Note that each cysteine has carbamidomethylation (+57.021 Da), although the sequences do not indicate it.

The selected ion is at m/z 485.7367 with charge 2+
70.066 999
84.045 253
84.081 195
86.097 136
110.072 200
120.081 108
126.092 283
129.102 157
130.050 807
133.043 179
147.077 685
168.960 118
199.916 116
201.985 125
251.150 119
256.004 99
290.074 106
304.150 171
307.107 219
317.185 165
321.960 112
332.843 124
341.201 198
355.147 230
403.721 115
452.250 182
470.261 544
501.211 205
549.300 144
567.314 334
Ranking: {"TPTK(+42.01)PPCQ": "95%"}
Mods: acetylation on K4
Formula: C41H67N11O14S
Error: -0.1 ppm
Bonds covered: 4 of 7
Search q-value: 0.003
Protein: E1A-binding protein p400 (Ep400, Q8CHI8)
Protein positions: 3065-3072
Taxon: Mus musculus
Neutral mass: 969.459 Da
Peak annotations:
70.066: immonium P
130.050: y_1-NH3
147.077: y_1
470.261: b_4
567.314: b_5
126.092: immonium K(ac)-NH3
84.045: immonium Q-NH3
355.147: internal PPC
307.107: y_2
501.211: y_4
452.250: b_4-H2O
133.043: immonium C(cam)
549.300: b_5-H2O

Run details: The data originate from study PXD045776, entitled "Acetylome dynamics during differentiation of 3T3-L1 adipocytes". The sample derives from Mus musculus. The sample: strain: 3T3-L1; material: differentiating adipocyte cells; extract: acetyl-lysine peptide immunoaffinity enrichment. The digest was prepared with trypsin. Spectrometer: Q Exactive HF.